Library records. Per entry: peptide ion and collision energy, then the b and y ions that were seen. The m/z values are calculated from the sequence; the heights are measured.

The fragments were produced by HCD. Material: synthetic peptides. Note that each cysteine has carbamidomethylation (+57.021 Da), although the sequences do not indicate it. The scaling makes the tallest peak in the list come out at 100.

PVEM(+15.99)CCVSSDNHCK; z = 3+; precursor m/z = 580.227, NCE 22
147.113  7 "y1+"
197.128  41 "b2+"
279.626  18 "y4++"
307.143  21 "y2+"
326.171  9 "b3+"
380.656  14 "y6++"
424.172  47 "y7++"
444.202  6 "y3+"
473.206  5 "b4+"
473.706  6 "y8++"
553.721  4 "y9++"
558.245  7 "y4+"
633.237  10 "b5+"
633.737  9 "y10++"
673.272  18 "y5+"
707.254  14 "y11++"
716.768  19 "b12++"
760.304  42 "y6+"
771.776  100 "y12++"
793.268  32 "b6+"
796.783  4 "b13++"
821.310  25 "y13++"
847.336  92 "y7+"
892.336  16 "b7+"
946.405  12 "y8+"
1181.427  4 "b10+"

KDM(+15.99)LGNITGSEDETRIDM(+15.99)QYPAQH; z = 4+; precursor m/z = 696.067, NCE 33
156.077  100 "y1+"
226.616  5 "y4++"
244.129  3 "b2+"
281.139  3 "b5++"
284.135  8 "y2+"
338.160  4 "b6++"
355.172  5 "y3+"
391.165  5 "b3+"
394.702  3 "b7++"
445.226  15 "b8++"
452.225  52 "y4+"
473.737  2 "b9++"
504.249  9 "b4+"
561.270  7 "b5+"
615.289  8 "y5+"
631.295  2 "b17+++"
637.801  2 "y10++"
639.288  1 "b12++"
675.313  46 "b6+"
688.325  8 "y11++"
743.347  2 "y6+"
752.846  4 "y12++"
788.397  20 "b7+"
810.360  13 "y13++"
874.881  5 "y14++"
889.445  5 "b8+"
918.397  4 "y15++"
946.466  5 "b9+"
946.908  17 "y16++"
997.431  6 "y17++"
1005.409  3 "y8+"

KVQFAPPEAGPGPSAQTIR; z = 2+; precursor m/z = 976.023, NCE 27
175.119  3 "y1+"
356.229  3 "b3+"
389.251  1 "y3+"
503.298  4 "b4+"
517.309  1 "y4+"
574.335  36 "b5+"
640.833  1 "y13++"
671.388  3 "b6+"
689.360  34 "y14++"
724.878  1 "y15++"
772.431  2 "y7+"
862.442  3 "y17++"
897.483  2 "b8+"
926.505  5 "y9+"
968.520  3 "b9+"
983.527  11 "y10+"
1025.542  1 "b10+"
1054.564  7 "y11+"
1183.607  2 "y12+"
1280.659  10 "y13+"
1377.712  100 "y14+"
1448.749  11 "y15+"
1595.818  7 "y16+"
1776.928  1 "b18+"

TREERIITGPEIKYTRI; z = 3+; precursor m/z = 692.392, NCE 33
336.675  77 "b5++"
393.217  31 "b6++"
449.759  34 "b7++"
500.283  30 "b8++"
510.298  37 "y8++"
528.793  45 "b9++"
538.809  27 "y9++"
552.314  60 "y4+"
589.332  28 "y10++"
641.841  100 "b11++"
680.409  86 "y5+"
762.431  48 "b13++"
780.467  45 "y13++"
793.493  31 "y6+"
844.988  45 "y14++"
909.510  65 "y15++"
1076.610  67 "y9+"
1177.658  34 "y10+"

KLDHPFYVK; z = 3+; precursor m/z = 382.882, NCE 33
147.113  100 "y1+"
246.181  64 "y2+"
247.640  4 "b4++"
296.166  2 "b5++"
327.186  49 "y5++"
357.213  9 "b3+"
369.700  6 "b6++"
395.716  18 "y6++"
409.245  53 "y3+"
451.232  3 "b7++"
453.229  10 "y7++"
494.272  55 "b4+"
509.771  8 "y8++"
556.313  77 "y4+"
591.325  3 "b5+"
653.366  78 "y5+"
738.393  12 "b6+"
790.425  4 "y6+"
901.457  6 "b7+"
905.452  3 "y7+"

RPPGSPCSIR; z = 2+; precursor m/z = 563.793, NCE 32
175.119  93 "y1+"
254.161  4 "b2+"
288.203  3 "y2+"
376.679  4 "b7++"
408.235  5 "b4+"
420.195  6 "b8++"
437.216  12 "y8++"
476.737  6 "b9++"
485.742  48 "y9++"
495.267  10 "b5+"
632.318  7 "y5+"
719.350  5 "y6+"
752.351  11 "b7+"
839.383  17 "b8+"
873.425  30 "y8+"
952.467  43 "b9+"
970.477  100 "y9+"